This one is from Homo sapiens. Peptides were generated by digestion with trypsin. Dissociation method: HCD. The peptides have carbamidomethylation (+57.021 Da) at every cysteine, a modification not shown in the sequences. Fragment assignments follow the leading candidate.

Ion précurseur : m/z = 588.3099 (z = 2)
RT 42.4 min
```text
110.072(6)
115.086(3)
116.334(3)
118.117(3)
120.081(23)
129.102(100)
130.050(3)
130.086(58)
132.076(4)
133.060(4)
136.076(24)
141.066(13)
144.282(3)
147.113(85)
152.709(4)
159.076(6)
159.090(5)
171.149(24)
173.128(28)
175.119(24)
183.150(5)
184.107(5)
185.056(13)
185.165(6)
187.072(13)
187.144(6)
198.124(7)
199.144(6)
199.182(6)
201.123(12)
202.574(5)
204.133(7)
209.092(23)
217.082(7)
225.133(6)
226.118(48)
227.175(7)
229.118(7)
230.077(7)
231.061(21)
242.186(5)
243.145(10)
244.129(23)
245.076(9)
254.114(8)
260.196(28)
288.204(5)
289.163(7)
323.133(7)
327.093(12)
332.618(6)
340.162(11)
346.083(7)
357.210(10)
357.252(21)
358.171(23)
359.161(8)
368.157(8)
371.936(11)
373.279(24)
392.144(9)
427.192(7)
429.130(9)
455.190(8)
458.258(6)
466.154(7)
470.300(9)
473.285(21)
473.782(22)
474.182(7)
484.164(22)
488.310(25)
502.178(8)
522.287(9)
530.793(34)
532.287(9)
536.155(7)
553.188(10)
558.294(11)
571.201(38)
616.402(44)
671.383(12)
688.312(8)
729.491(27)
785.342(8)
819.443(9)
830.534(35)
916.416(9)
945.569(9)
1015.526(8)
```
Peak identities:
y1 +K: 147.113
y2 +L: 260.196
y3 +L: 373.279
y4 +D: 488.310
y5 +K: 616.402
y6 +L: 729.491
y7 +T: 830.534
y8 +D: 945.569
y8(2+): 473.285
y9(2+) +N(+0.98): 530.793
b2 +DN(+0.98): 231.061
b3 +D: 346.083
b6 +TLK: 688.312
b8 +DL: 916.416
y1-H2O: 129.102
y1-NH3: 130.086
y2-H2O: 242.186
y4-H2O: 470.300
y9-NH3(2+): 522.287
b4-H2O: 429.130
b7-H2O: 785.342
internal-LKD: 357.210
internal-DTLK: 458.258
y8(2+) isotope: 473.782
Best hit: DN(+0.98)DTLKDLLK
ID confidence: firm
Modifications: deamidation on N2 | Calculated monoisotopic mass: 1174.6081 Da | Precursor mass error: -2.5 ppm | Intensity explained: 46% | Taxon: Homo sapiens | Neutral mass: 1174.605 Da | Stretches of unproven order: none